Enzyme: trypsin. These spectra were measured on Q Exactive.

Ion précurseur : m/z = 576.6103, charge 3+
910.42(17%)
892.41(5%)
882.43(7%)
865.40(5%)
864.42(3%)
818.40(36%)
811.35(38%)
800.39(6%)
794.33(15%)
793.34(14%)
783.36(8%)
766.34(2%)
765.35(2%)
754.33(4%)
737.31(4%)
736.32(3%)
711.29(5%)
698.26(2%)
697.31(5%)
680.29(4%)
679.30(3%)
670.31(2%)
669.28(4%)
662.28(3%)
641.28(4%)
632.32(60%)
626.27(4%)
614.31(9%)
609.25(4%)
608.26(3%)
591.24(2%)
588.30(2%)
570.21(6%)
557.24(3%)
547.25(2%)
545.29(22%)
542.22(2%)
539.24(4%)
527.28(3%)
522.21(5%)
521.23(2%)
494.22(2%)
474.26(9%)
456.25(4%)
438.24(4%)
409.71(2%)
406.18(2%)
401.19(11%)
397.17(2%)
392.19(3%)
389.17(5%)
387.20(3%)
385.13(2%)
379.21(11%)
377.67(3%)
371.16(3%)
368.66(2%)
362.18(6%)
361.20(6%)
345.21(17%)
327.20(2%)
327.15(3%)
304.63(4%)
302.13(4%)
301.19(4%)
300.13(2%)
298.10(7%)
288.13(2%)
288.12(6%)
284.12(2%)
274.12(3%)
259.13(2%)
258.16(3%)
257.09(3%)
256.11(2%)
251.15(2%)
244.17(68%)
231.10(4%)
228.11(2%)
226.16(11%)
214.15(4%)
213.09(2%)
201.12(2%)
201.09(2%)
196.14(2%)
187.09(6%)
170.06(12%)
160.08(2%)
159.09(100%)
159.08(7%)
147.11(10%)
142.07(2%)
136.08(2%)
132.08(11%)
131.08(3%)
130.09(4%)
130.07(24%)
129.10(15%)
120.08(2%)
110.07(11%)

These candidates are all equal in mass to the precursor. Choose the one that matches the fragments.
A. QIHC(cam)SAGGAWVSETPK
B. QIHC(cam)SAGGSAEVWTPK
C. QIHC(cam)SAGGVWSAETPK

Candidate C. Matching the b and y ions to the spectrum gives 13 for A, 12 for B and 17 for C.

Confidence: 99%
Peak annotations: imm H at 110.07 | y1-H2O at 129.10 | y1-NH3 at 130.09 | internal SA-CO at 131.08 | y1 at 147.11 | internal SA at 159.08 | imm W at 159.09 | internal AE at 201.09 | internal ET-H2O at 213.09 | a2 at 214.15 | y2-H2O at 226.16 | internal ET at 231.10 | y2 at 244.17 | internal IH at 251.15 | internal WS-H2O at 256.11 | internal WS at 274.12 | internal AET-H2O at 284.12 | internal SAE at 288.12 | internal HC(cam) at 298.10 | internal AET at 302.13 | b5-H2O^2 at 304.63 | y3-H2O at 327.20 | y3 at 345.21 | b3-H2O at 361.20 | b3-NH3 at 362.18 | b7-H2O^2 at 368.66 | b7^2 at 377.67 | b3 at 379.21 | internal HC(cam)S at 385.13 | internal SAET at 389.17 | b8-H2O^2 at 397.17 | y7-NH3^2 at 401.19 | b8^2 at 406.18 | y7^2 at 409.71 | y4-H2O at 456.25 | y4 at 474.26 | b4-H2O at 521.23 | b4-NH3 at 522.21 | y5-H2O at 527.28 | b4 at 539.24 | y5 at 545.29 | b5-H2O at 608.26 | b5-NH3 at 609.25 | y6-H2O at 614.31 | b5 at 626.27 | y6 at 632.32 | b6-H2O at 679.30 | b6-NH3 at 680.29 | b6 at 697.31 | b7-H2O at 736.32 | b7-NH3 at 737.31 | b7 at 754.33 | a8 at 783.36 | b8-H2O at 793.34 | b8-NH3 at 794.33 | b8 at 811.35 | y7 at 818.40 | prec^2 at 864.42 | a9 at 882.43 | b9-H2O at 892.41 | b9 at 910.42